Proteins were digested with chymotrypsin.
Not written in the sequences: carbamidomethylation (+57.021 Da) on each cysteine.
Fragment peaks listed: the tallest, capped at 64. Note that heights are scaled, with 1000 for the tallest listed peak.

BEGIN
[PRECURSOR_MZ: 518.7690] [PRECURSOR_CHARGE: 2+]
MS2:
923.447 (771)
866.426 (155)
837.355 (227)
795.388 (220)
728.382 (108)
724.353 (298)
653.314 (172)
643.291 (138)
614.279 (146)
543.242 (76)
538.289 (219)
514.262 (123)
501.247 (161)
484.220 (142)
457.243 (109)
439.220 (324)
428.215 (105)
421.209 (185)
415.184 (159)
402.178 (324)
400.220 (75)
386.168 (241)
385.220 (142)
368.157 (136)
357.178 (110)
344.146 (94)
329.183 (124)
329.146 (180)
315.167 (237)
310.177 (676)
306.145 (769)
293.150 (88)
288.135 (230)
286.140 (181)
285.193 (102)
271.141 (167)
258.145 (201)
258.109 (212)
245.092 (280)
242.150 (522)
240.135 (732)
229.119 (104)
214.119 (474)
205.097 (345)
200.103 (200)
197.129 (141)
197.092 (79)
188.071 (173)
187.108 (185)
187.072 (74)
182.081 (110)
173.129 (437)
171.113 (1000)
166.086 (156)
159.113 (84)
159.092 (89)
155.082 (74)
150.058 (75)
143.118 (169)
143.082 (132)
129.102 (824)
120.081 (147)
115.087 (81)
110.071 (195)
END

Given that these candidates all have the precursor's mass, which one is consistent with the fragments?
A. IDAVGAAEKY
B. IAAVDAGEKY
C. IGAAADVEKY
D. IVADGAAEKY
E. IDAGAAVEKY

Answer: C
Ion matches (b and y): 5 for A, 4 for B, 11 for C, 4 for D and 8 for E.

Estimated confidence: confident, 99%
Annotation: y1 +Y 182.081, y2 +K 310.177, y3 +E 439.220, y4 +V 538.289, y5 +D 653.314, y6 +A 724.353, y7 +A 795.388, y8 +A 866.426, y9 +G 923.447, b2 +IG 171.113, b3 +A 242.150, y2-NH3 293.150, y3-H2O 421.209, a2 143.118, internal-GAA 200.103, internal-AAA 214.119, internal-AAD 258.109, internal-GAAA 271.141, internal-ADV 286.140, internal-AAAD 329.146, internal-DVE 344.146, internal-AADV 357.178, internal-ADVE 415.184